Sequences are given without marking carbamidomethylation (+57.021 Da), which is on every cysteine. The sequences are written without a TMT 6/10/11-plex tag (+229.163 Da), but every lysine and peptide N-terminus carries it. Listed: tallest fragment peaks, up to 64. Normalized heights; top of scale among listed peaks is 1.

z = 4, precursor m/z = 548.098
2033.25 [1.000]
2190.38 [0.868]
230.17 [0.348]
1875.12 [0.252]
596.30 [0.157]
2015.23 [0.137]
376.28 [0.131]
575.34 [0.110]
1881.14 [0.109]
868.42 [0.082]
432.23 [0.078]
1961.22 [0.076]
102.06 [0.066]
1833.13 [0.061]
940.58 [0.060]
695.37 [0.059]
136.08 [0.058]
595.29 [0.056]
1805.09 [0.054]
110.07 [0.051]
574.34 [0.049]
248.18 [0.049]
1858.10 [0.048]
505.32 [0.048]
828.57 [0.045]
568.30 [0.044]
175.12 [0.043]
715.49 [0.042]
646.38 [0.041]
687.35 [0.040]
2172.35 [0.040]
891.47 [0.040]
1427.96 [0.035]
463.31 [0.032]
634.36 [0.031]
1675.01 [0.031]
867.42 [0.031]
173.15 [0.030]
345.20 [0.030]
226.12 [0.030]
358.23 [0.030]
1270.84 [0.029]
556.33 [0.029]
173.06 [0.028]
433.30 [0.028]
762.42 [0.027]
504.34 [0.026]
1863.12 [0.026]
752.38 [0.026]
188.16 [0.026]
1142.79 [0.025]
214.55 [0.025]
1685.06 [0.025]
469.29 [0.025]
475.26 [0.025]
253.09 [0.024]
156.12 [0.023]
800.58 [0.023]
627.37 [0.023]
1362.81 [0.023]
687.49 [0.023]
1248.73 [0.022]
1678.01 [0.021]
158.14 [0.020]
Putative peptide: QKLLKEQEEK
Match confidence: 90%
Modifications: only the fixed ones
Elemental formula: C87[13C]16H177N19[15N]4O27
Precursor neutral mass: 2188.363 Da
Ion assignments: 376.28: y1 +K | 505.32: y2 +E | 634.36: y3 +E | 762.42: y4 +Q | 891.47: y5 +E | 1248.73: y6 +K | 358.23: b1 +Q | 715.49: b2 +K | 828.57: b3 +L | 1427.96: b6 +LKE | 1685.06: b8 +QE | 687.49: a2 | 800.58: a3 | 102.06: immonium E | 230.17: whole tag

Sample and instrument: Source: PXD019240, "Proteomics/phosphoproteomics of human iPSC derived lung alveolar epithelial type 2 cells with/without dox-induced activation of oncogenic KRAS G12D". This sample is of Homo sapiens origin. Sample details: strain: iPSC line with NKX2-1 GFP and SFTPC tdTomato reporters; material: iPSC-derived alveolar epithelial type 2 cells; genotype: doxycycline-inducible KRAS G12D in AAVS1; extract: whole proteome; tmt mix: doxycycline vs vehicle. Digest: trypsin. For these measurements the instrument was Q Exactive HF-X. Note that fragments of known charge are reported as if singly charged.